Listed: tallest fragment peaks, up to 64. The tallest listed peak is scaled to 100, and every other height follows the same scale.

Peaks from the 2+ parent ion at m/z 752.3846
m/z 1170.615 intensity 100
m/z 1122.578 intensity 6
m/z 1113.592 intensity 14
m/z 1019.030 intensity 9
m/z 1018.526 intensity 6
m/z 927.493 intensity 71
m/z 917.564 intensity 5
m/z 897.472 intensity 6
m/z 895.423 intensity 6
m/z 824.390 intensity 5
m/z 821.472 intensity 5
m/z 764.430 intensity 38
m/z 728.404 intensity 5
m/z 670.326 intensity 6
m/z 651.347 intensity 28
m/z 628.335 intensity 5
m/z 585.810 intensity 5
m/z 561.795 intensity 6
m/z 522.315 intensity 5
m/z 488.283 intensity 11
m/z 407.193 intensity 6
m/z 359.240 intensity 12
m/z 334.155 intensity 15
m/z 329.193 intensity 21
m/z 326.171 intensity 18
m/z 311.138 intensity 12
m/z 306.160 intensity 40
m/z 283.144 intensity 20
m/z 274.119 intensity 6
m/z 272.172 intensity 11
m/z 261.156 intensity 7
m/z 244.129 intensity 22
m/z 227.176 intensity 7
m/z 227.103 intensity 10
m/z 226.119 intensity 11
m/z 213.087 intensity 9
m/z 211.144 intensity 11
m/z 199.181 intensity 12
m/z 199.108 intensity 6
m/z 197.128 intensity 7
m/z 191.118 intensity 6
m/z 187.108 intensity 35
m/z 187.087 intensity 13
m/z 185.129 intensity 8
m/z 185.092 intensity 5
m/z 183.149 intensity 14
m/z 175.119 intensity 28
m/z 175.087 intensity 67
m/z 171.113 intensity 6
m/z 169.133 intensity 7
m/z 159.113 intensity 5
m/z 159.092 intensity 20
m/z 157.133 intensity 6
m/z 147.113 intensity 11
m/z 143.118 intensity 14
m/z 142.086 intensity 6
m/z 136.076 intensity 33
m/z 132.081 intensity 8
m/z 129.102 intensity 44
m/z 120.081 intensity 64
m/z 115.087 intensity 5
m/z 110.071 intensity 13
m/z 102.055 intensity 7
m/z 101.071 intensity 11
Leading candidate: FWGK(cm)YLYEIAR - likely
Measured neutral mass: 1502.755 Da
Assignments: imm(E) (102.055), imm(F) (120.081), imm(Y) (136.076), int. IA-28 (157.133), imm(W) (159.092), y1 (175.119), int. IA (185.129), int. GK(cm) (244.129), a2 (306.160), b2 (334.155), y3 (359.240), int. GK(cm)Y (407.193), y4 (488.283), y9(2+) (585.810), y5 (651.347), y6 (764.430), y7 (927.493), y8 (1113.592), y9 (1170.615)

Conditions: Species in the dataset: Homo sapiens and Mycobacterium tuberculosis H37Rv. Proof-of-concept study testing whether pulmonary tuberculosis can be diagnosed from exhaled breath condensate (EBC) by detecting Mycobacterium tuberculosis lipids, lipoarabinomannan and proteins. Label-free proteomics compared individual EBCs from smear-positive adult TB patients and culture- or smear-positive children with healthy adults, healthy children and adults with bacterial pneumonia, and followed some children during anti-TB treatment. Sample details: material: exhaled breath condensate; extract: total protein, trypsin digest. The peptides come from proteins digested with trypsin. The instrument used was Q Exactive HF-X.